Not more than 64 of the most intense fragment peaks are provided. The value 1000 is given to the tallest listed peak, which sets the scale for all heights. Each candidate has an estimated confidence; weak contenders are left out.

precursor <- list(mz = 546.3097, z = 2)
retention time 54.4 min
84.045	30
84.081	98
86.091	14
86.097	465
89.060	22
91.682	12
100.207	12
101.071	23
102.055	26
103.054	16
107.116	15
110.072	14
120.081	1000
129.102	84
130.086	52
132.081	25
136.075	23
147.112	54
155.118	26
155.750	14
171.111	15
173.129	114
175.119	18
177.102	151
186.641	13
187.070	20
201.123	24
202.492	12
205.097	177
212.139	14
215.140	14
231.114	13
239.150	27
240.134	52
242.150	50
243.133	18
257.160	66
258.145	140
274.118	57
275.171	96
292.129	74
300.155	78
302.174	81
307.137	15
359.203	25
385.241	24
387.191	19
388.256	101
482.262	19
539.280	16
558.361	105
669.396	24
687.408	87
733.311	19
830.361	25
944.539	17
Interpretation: FGSLEGLIQK, probability 99%
Mods: none
Chemical formula: C50H82N12O15
Theoretical neutral mass: 1090.6023 Da
Bonds covered: 8 of 9
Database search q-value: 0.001
Stretches of unproven order: G6-L7
Matched peaks:
84.045	30 immonium E-18
84.081	98 immonium K-17
86.091	14 unassigned
86.097	465 immonium L/I
89.060	22 unassigned
91.682	12 unassigned
100.207	12 unassigned
101.071	23 immonium Q
102.055	26 immonium E
103.054	16 unassigned
107.116	15 unassigned
110.072	14 unassigned
120.081	1000 immonium F
129.102	84 y1-18
130.086	52 y1-17
132.081	25 unassigned
136.075	23 unassigned
147.112	54 y1
155.118	26 unassigned
155.750	14 unassigned
171.111	15 int. GL
173.129	114 int. SL-28
175.119	18 unassigned
177.102	151 a2
186.641	13 unassigned
187.070	20 int. EG
201.123	24 int. SL
202.492	12 unassigned
205.097	177 b2
212.139	14 unassigned
215.140	14 int. LE-28
231.114	13 unassigned
239.150	27 unassigned
240.134	52 unassigned
242.150	50 int. IQ
243.133	18 int. LE
257.160	66 y2-18
258.145	140 y2-17
274.118	57 b3-18
275.171	96 y2
292.129	74 b3
300.155	78 int. LEG
302.174	81 unassigned
307.137	15 unassigned
359.203	25 unassigned
385.241	24 unassigned
387.191	19 unassigned
388.256	101 y3
482.262	19 unassigned
539.280	16 unassigned
558.361	105 y5
669.396	24 y6-18
687.408	87 y6
733.311	19 unassigned
830.361	25 unassigned
944.539	17 y9

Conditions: The specimen is from Arabidopsis thaliana. The study follows Arabidopsis seed germination over 72 hours, from dry seed through 24, 36, 48, 60 and 72 hours after imbibition. It focuses on the heat-stable proteome, including late embryogenesis abundant proteins, alongside primary metabolites. Three biological replicates per time point were used for proteomics. Recorded for this sample: strain: Col-0; genotype: wild type; extract: heat-stable protein fraction. Proteolysis: trypsin. Run on Q Exactive HF, fragmented with HCD.